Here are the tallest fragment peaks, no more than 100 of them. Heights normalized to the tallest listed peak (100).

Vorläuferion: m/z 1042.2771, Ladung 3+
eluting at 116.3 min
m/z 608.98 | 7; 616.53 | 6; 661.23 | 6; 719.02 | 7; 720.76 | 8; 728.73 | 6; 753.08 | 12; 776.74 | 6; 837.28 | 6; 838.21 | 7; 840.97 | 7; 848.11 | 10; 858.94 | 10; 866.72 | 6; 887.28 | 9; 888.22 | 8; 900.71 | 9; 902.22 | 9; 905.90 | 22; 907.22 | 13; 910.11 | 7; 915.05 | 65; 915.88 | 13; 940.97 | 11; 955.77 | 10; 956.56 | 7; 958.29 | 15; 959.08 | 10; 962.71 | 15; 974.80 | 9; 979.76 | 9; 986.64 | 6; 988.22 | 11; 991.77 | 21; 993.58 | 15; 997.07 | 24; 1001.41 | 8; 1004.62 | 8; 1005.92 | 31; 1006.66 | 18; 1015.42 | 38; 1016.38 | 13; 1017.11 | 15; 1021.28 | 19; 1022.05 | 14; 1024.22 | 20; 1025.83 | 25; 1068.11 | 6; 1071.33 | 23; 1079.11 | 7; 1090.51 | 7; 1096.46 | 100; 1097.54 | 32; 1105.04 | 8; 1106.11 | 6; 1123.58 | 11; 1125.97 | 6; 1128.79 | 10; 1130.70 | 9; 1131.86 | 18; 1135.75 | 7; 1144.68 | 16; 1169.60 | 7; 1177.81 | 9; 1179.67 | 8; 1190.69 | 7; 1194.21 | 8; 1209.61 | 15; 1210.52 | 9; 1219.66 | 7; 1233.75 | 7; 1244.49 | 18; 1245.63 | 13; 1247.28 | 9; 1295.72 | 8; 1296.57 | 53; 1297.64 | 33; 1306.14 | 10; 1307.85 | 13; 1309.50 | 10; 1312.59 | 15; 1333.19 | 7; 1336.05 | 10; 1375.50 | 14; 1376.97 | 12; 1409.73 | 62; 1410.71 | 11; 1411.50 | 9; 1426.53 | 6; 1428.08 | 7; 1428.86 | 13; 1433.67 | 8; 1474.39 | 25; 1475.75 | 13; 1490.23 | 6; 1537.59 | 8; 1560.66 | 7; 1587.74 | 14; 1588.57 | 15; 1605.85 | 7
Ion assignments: 1096.46 -> y10 | 1209.61 -> y11 +L | 1296.57 -> y12 +S | 1409.73 -> y13 +I | 940.97 -> y17++ | 1090.51 -> y19++ +WL | 1336.05 -> y23++ | 1428.08 -> y25++ +AL | 1244.49 -> b10 | 1375.50 -> b11 +M | 1587.74 -> b13 +VL | 915.05 -> b15++ +KI | 958.29 -> b16++ +S | 1015.42 -> b17++ +L | 1169.60 -> b20++ +PVI | 1312.59 -> b23++ +GLD | 1433.67 -> b25++ +EL | 905.90 -> b15-H2O++ | 1005.92 -> b17-H2O++ | 1097.54 -> y10 iso1 | 1210.52 -> y11 iso1 | 1245.63 -> b10 iso1 | 1297.64 -> y12 iso1 | 1410.71 -> y13 iso1 | 1588.57 -> b13 iso1
Best hit: LRALDFTQWLMVLKISLPVIGLDELLK (99%)
Modifications: none; Monoisotopic mass: 3123.8134 Da; Intensity explained: 44%; Backbone bonds with an ion: 13 of 26; Precursor neutral mass: 3123.809 Da; Residues whose order the peaks leave open: L1-R2, A3-L4, D5-Q8, W9-L10, V12-L13, P18-I20, G21-D23, E24-L25, L26-K27

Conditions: Cleavage enzyme: trypsin. Fragmentation by CID. Expect fragment mass errors of up to 0.5 m/z.